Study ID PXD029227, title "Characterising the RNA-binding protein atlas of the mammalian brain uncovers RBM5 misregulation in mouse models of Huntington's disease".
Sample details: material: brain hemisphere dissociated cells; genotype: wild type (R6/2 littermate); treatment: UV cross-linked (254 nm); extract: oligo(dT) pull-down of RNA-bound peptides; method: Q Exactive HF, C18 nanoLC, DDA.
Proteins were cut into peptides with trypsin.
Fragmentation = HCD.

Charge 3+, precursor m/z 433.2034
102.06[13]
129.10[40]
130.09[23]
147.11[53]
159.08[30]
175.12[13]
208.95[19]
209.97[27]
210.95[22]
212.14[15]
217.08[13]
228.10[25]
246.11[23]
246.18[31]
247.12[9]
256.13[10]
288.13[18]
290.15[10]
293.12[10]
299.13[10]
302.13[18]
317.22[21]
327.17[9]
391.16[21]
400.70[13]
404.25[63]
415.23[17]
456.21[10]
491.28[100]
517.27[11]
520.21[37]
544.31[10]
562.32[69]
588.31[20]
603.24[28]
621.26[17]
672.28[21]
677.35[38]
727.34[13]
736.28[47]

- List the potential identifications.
    KM[Oxidation]DETDASSAVK (99%)

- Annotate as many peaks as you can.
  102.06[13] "imm(E)"
129.10[40] "y1-H2O"
130.09[23] "y1-NH3"
147.11[53] "y1"
159.08[30] "int AS"
175.12[13] "?"
208.95[19] "?"
209.97[27] "?"
210.95[22] "?"
212.14[15] "b2-CH4SO"
217.08[13] "int TD"
228.10[25] "int ASS-H2O"
246.11[23] "int ASS"
246.18[31] "y2"
247.12[9] "?"
256.13[10] "?"
288.13[18] "?"
290.15[10] "?"
293.12[10] "?"
299.13[10] "?"
302.13[18] "b5-H2O²⁺"
317.22[21] "y3"
327.17[9] "b3-CH4SO"
391.16[21] "b3"
400.70[13] "?"
404.25[63] "y4"
415.23[17] "?"
456.21[10] "b4-CH4SO"
491.28[100] "y5"
517.27[11] "?"
520.21[37] "b4"
544.31[10] "y6-H2O"
562.32[69] "y6"
588.31[20] "?"
603.24[28] "b5-H2O"
621.26[17] "b5"
672.28[21] "b6-CH4SO"
677.35[38] "y7"
727.34[13] "?"
736.28[47] "b6"